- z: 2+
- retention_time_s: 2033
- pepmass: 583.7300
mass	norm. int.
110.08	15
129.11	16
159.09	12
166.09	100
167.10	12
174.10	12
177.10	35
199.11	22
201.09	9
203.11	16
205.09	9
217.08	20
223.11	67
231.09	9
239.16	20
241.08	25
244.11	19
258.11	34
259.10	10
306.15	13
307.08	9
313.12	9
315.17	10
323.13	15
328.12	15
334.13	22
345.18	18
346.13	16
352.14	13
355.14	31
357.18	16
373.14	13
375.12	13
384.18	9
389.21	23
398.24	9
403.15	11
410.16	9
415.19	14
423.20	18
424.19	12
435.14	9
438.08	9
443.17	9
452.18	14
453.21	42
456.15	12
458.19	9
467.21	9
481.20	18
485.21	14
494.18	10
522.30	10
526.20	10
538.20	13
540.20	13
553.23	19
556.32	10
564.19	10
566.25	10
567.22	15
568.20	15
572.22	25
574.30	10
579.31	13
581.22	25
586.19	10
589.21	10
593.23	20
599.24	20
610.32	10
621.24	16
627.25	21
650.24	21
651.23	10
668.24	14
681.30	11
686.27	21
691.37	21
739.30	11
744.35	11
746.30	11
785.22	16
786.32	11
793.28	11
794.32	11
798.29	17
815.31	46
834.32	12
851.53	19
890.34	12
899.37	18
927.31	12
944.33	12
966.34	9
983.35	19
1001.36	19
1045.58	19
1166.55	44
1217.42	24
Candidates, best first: {"EENPESEEGF": "99%"}
Modifications: none
Monoisotopic mass: 1165.4411 Da
Precursor error: +3.7 ppm
Share of listed intensity explained: 23%
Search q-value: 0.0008
Source protein: Zinc finger protein 436 (ZNF436, Q9C0F3)
Organism: Homo sapiens
Fragment matches:
y2: 223.11
y4: 481.20
y7: 794.32
b2: 259.10
b6: 686.27
b7: 815.31
b8: 944.33
b9: 1001.36
y3-18: 334.13
y8-18: 890.34
b2-18: 241.08
b4-18: 452.18
b5-18: 581.22
b7-17: 798.29
b8-17: 927.31
b9-18: 983.35
a2: 231.09
internal SEEG: 403.15
internal PESEE: 572.22

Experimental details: Source organism: Homo sapiens. The sample: strain: LCL 721.220; material: B-lymphoblast cell line; genotype: HLA-B*44:02 with tapasin; extract: MHC class I immunoaffinity purified peptides, acid eluted; fraction: 8. Protease: none. The instrument in this experiment was TripleTOF 5600.